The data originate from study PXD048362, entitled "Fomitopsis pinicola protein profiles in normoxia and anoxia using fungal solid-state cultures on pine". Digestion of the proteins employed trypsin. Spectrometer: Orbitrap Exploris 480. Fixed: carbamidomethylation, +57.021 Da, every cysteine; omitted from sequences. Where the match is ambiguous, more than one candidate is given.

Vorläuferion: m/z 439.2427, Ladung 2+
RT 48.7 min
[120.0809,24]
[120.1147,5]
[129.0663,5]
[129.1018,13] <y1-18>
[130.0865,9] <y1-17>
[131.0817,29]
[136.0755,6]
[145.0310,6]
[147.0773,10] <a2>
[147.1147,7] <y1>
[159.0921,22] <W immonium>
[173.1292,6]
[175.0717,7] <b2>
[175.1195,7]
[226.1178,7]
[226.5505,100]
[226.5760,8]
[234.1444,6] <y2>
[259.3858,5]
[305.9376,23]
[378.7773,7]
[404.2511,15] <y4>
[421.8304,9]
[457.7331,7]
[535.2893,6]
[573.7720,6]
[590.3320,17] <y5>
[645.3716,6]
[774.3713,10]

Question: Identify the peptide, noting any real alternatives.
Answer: SSIWGLSK
Match probability: 0.99
Runners-up: -

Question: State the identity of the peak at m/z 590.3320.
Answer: m/z 590.3320 = y5; the last 5 residues (WGLSK), charge 1+.

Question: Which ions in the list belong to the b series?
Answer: b2.